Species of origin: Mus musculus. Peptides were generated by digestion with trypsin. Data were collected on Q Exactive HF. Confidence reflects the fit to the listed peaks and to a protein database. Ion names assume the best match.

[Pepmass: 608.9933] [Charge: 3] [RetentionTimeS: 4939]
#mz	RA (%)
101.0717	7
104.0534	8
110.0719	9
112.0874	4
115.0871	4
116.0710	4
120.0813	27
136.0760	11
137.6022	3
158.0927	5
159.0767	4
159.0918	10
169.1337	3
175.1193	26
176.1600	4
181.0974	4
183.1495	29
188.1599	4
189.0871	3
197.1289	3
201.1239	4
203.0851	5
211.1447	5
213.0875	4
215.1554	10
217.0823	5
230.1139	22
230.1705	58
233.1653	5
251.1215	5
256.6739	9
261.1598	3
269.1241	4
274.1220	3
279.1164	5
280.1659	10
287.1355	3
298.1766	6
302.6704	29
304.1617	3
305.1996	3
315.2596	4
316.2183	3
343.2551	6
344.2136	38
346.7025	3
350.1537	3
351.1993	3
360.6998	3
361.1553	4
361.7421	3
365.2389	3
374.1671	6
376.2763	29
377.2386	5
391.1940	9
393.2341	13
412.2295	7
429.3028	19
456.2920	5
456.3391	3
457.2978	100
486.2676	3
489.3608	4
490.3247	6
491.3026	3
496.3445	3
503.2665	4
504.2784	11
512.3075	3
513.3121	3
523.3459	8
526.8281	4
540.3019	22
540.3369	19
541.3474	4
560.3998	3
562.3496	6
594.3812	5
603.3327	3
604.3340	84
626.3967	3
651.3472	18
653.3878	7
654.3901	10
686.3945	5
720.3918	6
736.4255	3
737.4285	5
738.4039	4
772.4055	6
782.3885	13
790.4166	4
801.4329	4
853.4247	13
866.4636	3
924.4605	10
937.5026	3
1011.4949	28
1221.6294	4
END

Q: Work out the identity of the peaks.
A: 104.0534 -> imm M, 112.0874 -> imm R-NH3, 120.0813 -> imm F, 158.0927 -> y1-NH3, 159.0767 -> internal SA, 175.1193 -> y1, 183.1495 -> internal PL-CO, 189.0871 -> internal SE-CO, 201.1239 -> internal LS, 203.0851 -> internal AM, 211.1447 -> internal PL, 217.0823 -> internal SE, 230.1139 -> internal SAA, 230.1705 -> whole tag, 233.1653 -> internal FL-CO, 251.1215 -> internal MF-CO, 261.1598 -> internal FL, 274.1220 -> internal AAM, 279.1164 -> internal MF, 280.1659 -> internal PLS-H2O, 287.1355 -> y2-NH3, 298.1766 -> internal PLS, 304.1617 -> y2, 316.2183 -> a1, 344.2136 -> b1, 350.1537 -> internal AMF, 361.1553 -> internal SAAM, 374.1671 -> y3-NH3, 391.1940 -> y3, 429.3028 -> a2, 457.2978 -> b2, 486.2676 -> y4-H2O, 504.2784 -> y4, 540.3369 -> b3-CH4SO, 604.3340 -> b3, 651.3472 -> y5, 782.3885 -> y6, 853.4247 -> y7, 924.4605 -> y8, 1011.4949 -> y9, 1221.6294 -> y11

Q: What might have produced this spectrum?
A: [+229.1629]-NIM[+15.9949]PLSAAMFLSER
Probability: 99%